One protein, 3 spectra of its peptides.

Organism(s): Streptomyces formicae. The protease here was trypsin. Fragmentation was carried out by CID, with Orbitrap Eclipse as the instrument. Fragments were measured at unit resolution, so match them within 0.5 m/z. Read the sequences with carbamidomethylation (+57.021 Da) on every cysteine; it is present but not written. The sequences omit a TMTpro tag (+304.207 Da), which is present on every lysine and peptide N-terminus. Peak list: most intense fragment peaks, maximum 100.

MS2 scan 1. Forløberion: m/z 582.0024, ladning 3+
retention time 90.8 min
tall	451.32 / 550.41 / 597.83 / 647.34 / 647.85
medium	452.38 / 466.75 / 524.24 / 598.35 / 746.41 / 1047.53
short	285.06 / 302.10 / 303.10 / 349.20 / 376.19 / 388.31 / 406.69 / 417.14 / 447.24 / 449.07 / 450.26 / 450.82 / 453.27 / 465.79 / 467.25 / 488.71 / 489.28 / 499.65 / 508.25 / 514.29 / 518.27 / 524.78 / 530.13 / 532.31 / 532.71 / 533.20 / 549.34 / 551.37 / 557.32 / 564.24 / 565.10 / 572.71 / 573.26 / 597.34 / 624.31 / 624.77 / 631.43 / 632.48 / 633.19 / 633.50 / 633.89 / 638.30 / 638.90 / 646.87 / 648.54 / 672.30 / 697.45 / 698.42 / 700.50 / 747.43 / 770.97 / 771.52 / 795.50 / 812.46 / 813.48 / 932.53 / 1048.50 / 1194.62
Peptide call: AAALDWDFVK
Certainty: secure, 99%
Runners-up: none in contention
Peak labels: y1 = 451.32 | y2 = 550.41 | y3 = 697.45 | y3++ = 349.20 | y4 = 812.46 | b2 = 447.24 | b3 = 518.27 | b4 = 631.43 | b5 = 746.41 | b6 = 932.53 | b6++ = 466.75 | b7 = 1047.53 | b7++ = 524.24 | b8 = 1194.62 | b8++ = 597.83 | b9++ = 647.34 | b9-H2O++ = 638.30 | y1 isotope = 452.38 | y2 isotope = 551.37 | b4 isotope = 632.48 | y3 isotope = 698.42 | b5 isotope = 747.43 | y4 isotope = 813.48 | b7 isotope = 1048.50

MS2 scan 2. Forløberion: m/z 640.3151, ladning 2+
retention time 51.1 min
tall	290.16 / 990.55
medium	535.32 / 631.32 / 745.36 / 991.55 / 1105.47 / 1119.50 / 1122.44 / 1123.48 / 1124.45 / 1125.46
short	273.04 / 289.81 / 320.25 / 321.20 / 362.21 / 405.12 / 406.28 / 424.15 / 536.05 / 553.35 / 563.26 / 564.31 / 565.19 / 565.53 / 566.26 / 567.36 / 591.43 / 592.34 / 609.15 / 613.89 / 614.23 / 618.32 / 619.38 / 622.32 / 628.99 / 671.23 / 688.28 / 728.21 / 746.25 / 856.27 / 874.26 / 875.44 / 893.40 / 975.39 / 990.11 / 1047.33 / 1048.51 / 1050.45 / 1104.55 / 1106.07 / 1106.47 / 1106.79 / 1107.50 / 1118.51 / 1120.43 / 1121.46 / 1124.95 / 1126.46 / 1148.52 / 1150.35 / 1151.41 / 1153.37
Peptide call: TEGPWDDR
Certainty: secure, 99%
Runners-up: none in contention
Peak labels: y2 = 290.16 | y5 = 688.28 | y6 = 745.36 | y7 = 874.26 | b1 = 406.28 | b2 = 535.32 | b3 = 592.34 | b5 = 875.44 | b6 = 990.55 | b7 = 1105.47 | y2-NH3 = 273.04 | a3 = 564.31 | precursor-H2O++ = 631.32 | y6 isotope = 746.25 | b6 isotope = 991.55

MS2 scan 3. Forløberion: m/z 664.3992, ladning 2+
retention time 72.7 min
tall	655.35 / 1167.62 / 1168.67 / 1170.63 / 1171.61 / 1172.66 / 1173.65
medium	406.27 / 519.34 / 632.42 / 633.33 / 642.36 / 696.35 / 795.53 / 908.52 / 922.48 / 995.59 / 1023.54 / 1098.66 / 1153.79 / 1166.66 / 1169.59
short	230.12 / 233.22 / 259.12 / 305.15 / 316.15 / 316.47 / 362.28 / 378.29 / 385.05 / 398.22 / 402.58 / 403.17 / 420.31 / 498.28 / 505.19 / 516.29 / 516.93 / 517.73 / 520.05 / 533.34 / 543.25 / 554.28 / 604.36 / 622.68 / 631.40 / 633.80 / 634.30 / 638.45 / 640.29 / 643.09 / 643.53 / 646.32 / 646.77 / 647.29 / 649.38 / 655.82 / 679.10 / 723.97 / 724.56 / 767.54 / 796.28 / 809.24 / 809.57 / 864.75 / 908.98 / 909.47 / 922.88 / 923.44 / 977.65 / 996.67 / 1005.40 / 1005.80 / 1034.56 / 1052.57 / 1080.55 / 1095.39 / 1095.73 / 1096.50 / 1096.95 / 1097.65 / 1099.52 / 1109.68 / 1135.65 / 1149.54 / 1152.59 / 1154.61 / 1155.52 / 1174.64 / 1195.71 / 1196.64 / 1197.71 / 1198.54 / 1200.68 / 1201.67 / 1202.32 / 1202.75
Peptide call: TLLYLSGTR
Certainty: secure, 99%
Runners-up: none in contention
Peak labels: y4 = 420.31 | y5 = 533.34 | y6 = 696.35 | y7 = 809.57 | y8 = 922.48 | b1 = 406.27 | b2 = 519.34 | b3 = 632.42 | b4 = 795.53 | b5 = 908.52 | b6 = 995.59 | b7 = 1052.57 | b8 = 1153.79 | y2-NH3 = 259.12 | y4-NH3 = 403.17 | y5-NH3 = 516.29 | b7-H2O = 1034.56 | b8-H2O = 1135.65 | a1 = 378.29 | precursor-H2O++ = 655.35 | b6 isotope = 996.67 | b8 isotope = 1154.61

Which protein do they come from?
TolB protein (KY5_0227c, A0A291Q171).

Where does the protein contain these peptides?
TEGPWDDR (133-140), TLLYLSGTR (608-616), AAALDWDFVK (789-798).

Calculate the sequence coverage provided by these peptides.
Covered: 27 of 1080 residues = 2%.